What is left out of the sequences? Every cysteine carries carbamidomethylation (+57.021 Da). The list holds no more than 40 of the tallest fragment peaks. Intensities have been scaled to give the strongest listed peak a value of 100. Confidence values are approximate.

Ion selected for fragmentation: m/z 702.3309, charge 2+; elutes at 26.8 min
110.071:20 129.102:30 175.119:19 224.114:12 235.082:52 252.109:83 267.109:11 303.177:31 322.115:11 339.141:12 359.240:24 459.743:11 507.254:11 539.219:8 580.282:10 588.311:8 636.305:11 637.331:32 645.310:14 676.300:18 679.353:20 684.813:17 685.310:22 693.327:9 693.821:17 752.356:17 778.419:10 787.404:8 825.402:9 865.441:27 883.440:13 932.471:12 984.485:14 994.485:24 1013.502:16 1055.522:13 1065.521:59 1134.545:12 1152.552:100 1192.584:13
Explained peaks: y1 +R at 175.119, y3 +LA at 359.240, y5 +YD at 637.331, y6 +D at 752.356, y7 +I at 865.441, y8 +E at 994.485, y9 +A at 1065.521, y10 +S at 1152.552, y11²⁺ +H at 645.310, b2 +NH at 252.109, b3 +S at 339.141, b5 +AE at 539.219, y10-H2O at 1134.545, y11-H2O²⁺ at 636.305, b2-NH3 at 235.082, b3-NH3 at 322.115, a2 at 224.114, p-H2O²⁺ at 693.327, p-NH3²⁺ at 693.821, immonium H at 110.071
Match: NHSAEIDYDLAR
Reliability: 0.99
Lower-ranked matches: none found
Modifications: none
Chemical formula: C59H90N18O22
Precursor mass error: -0.3 ppm
Share of listed intensity explained: 65%
Likely interfering peptide: KLTLDGATIHATSAHGLENR (3+, m/z 702.37): y5 at 588.311, y8 at 883.440, y9 at 984.485, y10 at 1055.522, y11 at 1192.584

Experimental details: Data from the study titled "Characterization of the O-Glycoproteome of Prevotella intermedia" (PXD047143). The biological material was derived from Prevotella intermedia ATCC 25611 = DSM 20706. The peptides come from proteins digested with trypsin. The peptides were measured on Orbitrap Fusion Lumos.